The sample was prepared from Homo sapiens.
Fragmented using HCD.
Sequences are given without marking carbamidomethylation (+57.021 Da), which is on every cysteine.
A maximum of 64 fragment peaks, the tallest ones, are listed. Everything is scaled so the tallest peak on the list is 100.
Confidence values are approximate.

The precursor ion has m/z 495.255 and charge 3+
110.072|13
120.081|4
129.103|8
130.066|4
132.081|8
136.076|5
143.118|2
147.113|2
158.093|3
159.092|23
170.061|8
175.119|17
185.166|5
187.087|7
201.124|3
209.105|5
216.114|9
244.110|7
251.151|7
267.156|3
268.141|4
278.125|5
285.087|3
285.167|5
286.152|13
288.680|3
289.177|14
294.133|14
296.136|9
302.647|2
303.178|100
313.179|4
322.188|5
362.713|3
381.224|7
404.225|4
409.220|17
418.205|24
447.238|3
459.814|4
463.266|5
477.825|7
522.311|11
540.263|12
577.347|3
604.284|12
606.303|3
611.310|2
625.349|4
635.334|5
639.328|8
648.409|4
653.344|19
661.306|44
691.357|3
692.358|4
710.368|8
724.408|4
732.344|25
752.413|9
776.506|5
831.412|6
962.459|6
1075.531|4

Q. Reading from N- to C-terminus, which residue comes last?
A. Arginine, symbol R.

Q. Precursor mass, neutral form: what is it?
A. A neutral mass of 1482.743 Da follows from (m/z − 1.00728) × 3.

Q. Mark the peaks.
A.
y1 +R 175.12
y2 +Q 303.18
y3 +D 418.21
y4 +W 604.28
y4 2+ 302.65
y5 +G 661.31
y6 +A 732.34
y7 +V 831.41
y8 +M 962.46
y9 +L 1075.53
b2 +LS 201.12
b4 +AH 409.22
b6 +LM 653.34
b7 +V 752.41
y1-NH3 158.09
y2-H2O 285.17
y2-NH3 286.15
y4-NH3 2+ 294.13
b6-H2O 635.33
a4 381.22
a6 625.35
internal AH 209.11
internal GW-CO 216.11
internal GW 244.11
internal HL 251.15
internal SAH-H2O 278.13
internal SAH 296.14
internal AHL 322.19
imm H 110.07
imm W 159.09

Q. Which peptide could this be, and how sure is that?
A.
  LSAHLMVAGWDQR, 0.99